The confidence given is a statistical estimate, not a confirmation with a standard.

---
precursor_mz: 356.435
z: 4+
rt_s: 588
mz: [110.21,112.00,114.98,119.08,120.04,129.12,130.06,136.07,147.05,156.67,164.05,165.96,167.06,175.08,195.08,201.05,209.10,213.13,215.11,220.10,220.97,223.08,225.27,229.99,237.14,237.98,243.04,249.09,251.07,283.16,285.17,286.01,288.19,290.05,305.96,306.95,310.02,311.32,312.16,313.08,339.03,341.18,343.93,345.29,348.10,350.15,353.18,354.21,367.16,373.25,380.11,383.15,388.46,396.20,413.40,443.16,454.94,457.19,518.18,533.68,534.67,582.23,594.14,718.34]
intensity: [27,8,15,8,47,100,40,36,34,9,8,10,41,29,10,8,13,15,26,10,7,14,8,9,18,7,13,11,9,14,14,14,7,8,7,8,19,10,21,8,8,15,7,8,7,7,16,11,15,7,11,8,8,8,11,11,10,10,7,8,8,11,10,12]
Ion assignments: 110.21 imm H; 120.04 imm F; 129.12 y1-18; 136.07 imm Y; 147.05 y1; 310.02 y2; 457.19 y3; 533.68 y8^2; 582.23 y9^2 or b5-18; 594.14 y4
Proposed peptide: KMPDKTQHFYK (99%)
Mods: none; Calculated monoisotopic mass: 1421.7126 Da; Backbone bonds with an ion: 5 of 10; Source protein: Integrator complex subunit 14 (IntS14, Q9VPY0); Residues: 488-498; Species: Drosophila melanogaster; Neutral mass: 1421.711 Da; Order not shown by the fragments: K1-P3, D4-Q7

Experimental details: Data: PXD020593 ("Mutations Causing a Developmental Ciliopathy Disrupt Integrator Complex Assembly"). Species listed for the study: Drosophila melanogaster and Homo sapiens. The proteins had been digested by trypsin. Instrument for these spectra: Orbitrap Fusion. The fragment scans are low resolution (about ±0.5 m/z).